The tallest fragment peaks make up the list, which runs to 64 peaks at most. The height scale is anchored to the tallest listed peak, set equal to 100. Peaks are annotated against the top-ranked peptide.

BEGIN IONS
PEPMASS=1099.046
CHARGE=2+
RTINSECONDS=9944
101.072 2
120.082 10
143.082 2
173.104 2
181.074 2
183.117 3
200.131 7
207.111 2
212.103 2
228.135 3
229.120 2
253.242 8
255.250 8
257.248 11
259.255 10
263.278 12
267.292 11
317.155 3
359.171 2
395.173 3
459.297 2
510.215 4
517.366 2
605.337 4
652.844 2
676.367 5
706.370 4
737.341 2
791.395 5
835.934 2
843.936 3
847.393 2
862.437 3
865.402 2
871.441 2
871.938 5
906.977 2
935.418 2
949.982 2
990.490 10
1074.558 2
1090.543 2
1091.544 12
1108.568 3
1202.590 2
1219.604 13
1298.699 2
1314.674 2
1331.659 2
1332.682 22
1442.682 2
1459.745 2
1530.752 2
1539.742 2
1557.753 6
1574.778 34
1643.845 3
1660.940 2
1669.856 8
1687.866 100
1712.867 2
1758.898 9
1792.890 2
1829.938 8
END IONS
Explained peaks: [(101.072, "imm(Q)"), (120.082, "imm(F)"), (143.082, "int. AA"), (228.135, "int. NI"), (510.215, "y5"), (605.337, "b2"), (676.367, "b3"), (737.341, "y7"), (791.395, "b4"), (847.393, "y8-H2O"), (862.437, "b5"), (865.402, "y8"), (990.490, "b6"), (1090.543, "precursor-NH3^2"), (1091.544, "b7"), (1202.590, "b8-NH3"), (1219.604, "b8"), (1314.674, "b9-H2O"), (1332.682, "b9"), (1557.753, "b11-NH3"), (1574.778, "b11"), (1669.856, "b12-H2O"), (1687.866, "b12"), (1758.898, "b13"), (1829.938, "b14")]
Putative IDs:
1. [TMTpro]-NWADAQTQIQNIAASFD - 0.99
Mods: a TMTpro tag on the N-terminus | Elemental formula: C90[13C]7H146N24[15N]2O32 | Calculated mass: 2196.0772 Da | Share of listed intensity explained: 66% | Bond coverage: 13 of 16 | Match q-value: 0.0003 | Protein: Protein transport protein SEC23 (Sec23a, G3HGF9) | Residues: 502-518 | Species: Cricetulus griseus | Measured neutral mass: 2196.077 Da | Peptide ends: one end was not made by the enzyme

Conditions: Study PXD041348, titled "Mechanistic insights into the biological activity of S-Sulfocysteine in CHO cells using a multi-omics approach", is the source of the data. This sample is of Cricetulus griseus origin. Experimental condition: run type: fraction series; strain: CHO-K1 GS; material: cells; extract: tryptic peptides, high pH reversed-phase fraction; fraction: fraction 3. The proteins were cleaved with trypsin. Mass spectrometer used: timsTOF Pro.